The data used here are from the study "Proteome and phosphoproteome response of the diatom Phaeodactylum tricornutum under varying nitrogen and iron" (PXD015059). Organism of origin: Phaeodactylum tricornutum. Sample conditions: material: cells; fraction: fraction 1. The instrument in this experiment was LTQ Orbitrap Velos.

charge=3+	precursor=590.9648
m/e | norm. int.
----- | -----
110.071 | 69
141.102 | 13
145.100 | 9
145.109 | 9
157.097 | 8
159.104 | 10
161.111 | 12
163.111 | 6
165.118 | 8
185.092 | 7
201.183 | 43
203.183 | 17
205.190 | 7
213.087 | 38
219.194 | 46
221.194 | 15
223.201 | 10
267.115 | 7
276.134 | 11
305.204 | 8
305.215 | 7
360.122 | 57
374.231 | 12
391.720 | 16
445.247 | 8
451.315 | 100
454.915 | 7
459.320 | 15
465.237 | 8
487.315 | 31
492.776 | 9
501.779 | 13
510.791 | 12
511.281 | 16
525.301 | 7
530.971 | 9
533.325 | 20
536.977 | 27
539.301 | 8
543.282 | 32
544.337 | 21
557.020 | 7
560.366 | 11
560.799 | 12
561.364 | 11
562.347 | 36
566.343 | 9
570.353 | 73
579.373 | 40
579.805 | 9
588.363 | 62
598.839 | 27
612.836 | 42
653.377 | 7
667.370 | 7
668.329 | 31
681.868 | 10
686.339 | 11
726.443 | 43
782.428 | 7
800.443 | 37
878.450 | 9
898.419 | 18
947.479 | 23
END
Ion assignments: 451.315 y1; 579.373 y2; 726.443 y3; 543.282 y6(2+); 686.339 b3; 898.419 b5; 561.364 y2-H2O; 562.347 y2-NH3; 511.281 y6-CH4SO(2+); 487.315 b2-H3PO4; 588.363 b3-H3PO4; 668.329 b3-H2O; 800.443 b5-H3PO4; 947.479 b6-H3PO4; 360.122 PDM(ox) internal; 305.215 tag ion
Call: (itraq8)-S(ph)LTPDM(ox)FQK(itraq8)
Confidence: fairly confident
Next best: none
PTMs: an iTRAQ 8-plex tag on the N-terminus, phosphorylation on S1, oxidation on M6 and an iTRAQ 8-plex tag on K9 | Molecular formula: C61[13C]14H124N17[15N]2O25PS | Precursor mass error: -9.0 ppm